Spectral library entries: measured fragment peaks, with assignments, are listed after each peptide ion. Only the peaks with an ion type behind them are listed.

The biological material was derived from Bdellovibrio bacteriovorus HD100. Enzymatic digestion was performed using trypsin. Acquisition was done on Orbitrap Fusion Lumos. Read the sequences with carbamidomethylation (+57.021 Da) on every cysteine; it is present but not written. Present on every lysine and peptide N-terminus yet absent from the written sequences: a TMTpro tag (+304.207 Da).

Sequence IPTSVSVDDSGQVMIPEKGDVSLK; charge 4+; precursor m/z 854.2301
<pre>
(273.12, 5) internal-SGQ
(305.21, 5) intact tag
(390.30, 8) a1
(417.16, 5) internal-SVDD
(418.30, 58) b1
(451.32, 22) y1
(527.66, 13) y9^3
(564.40, 5) y2
(616.40, 12) b3
(651.44, 12) y3
(659.40, 4) internal-PEK
(677.93, 5) y7^2
(685.42, 10) b4-18
(703.43, 19) b4
(750.50, 7) y4
(790.98, 100) y9^2
(802.49, 25) b5
(847.52, 20) y10^2
(871.52, 11) b6-18
(889.53, 13) b6
(913.04, 22) y11^2
(922.55, 8) y6
(962.57, 5) y12^2
(963.08, 9) y12^2+i
(988.60, 10) b7
(1103.63, 6) b8
(1580.96, 4) y9
</pre>
Est. probability: 99%

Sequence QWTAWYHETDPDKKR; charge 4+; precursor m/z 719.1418
<pre>
(305.21, 17) intact tag
(417.94, 44) y5^3
(433.27, 13) b1
(483.18, 7) internal-HETD
(520.37, 18) y3^2
(578.67, 23) y9^3
(619.35, 14) b2
(626.40, 100) y5^2
(734.44, 15) y7^2
(791.44, 64) b4
(798.97, 21) y8^2
(811.88, 13) b10^2
(867.49, 50) y9^2
(949.03, 23) y10^2
(977.52, 23) b5
(1042.06, 8) y11^2
(1077.59, 7) y12^2
(1128.12, 13) y13^2
(1140.58, 19) b6
(1251.80, 11) y5
(1622.76, 9) b10
</pre>
Est. probability: 99%

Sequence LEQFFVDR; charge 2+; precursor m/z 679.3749
<pre>
(175.12, 100) y1
(273.12, 11) y2-17
(305.21, 37) intact tag
(418.30, 26) b1
(536.28, 13) y4
(547.34, 22) b2
(675.40, 49) b3
(811.40, 22) y6
(822.47, 33) b4
(940.45, 15) y7
(969.53, 19) b5
</pre>
Est. probability: 99%